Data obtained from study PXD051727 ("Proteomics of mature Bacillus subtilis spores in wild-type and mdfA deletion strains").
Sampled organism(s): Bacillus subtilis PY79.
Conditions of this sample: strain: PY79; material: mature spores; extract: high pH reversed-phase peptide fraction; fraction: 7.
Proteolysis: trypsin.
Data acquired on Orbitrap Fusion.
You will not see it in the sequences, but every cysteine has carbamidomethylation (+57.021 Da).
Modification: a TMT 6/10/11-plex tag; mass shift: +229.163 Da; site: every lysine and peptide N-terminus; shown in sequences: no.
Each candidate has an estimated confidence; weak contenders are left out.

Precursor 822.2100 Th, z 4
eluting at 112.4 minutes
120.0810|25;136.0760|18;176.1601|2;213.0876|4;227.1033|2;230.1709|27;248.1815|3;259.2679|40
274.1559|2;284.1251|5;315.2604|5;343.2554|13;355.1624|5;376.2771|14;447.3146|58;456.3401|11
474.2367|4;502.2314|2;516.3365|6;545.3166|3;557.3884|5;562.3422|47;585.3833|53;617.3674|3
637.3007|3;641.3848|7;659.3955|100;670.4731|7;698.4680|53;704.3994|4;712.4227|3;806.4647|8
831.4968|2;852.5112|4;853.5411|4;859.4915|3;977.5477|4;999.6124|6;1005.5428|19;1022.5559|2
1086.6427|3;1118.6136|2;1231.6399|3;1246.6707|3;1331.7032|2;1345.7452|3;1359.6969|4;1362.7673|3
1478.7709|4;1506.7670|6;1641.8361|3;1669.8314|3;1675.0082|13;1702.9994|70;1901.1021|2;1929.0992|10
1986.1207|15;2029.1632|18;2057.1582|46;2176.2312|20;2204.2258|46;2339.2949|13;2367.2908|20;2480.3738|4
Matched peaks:
120.08 Imm-F
136.08 Imm-Y
213.09 internal PN[+0.9840]
227.10 internal PE
230.17 whole tag
284.13 internal PEG
315.26 a1
343.26 b1
355.16 internal PEGA
376.28 y1
447.31 y2
456.34 b2
502.23 internal PEGAF
545.32 y3-NH3
557.39 a3
562.34 y3
585.38 b3
617.37 internal CVK
641.38 y4-H2O
659.40 y4
670.47 a4
698.47 b4
704.40 internal SCVK
806.46 y5
999.61 b7
1086.64 b8
1246.67 b9
1345.75 b10
1675.01 a11
1703.00 b11
1901.10 a13
1929.10 b13
1986.12 b14
2029.16 a15
2057.16 b15
2176.23 a16
2204.23 b16
2339.29 a17
2367.29 b17
2480.37 b18
Best hit: LIEIPGFSCVKPEGAFYLFPN[+0.9840]AK
How sure: 99%
Alternatives: none in contention
Mods: deamidation on N21 | Chemical formula: C148[13C]12H244N29[15N]3O39S | Share of listed intensity explained: 85% | Bonds covered: 19 of 22 | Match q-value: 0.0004 | Organism: Bacillus subtilis | Order taken from the database: P5-F7, P12-E13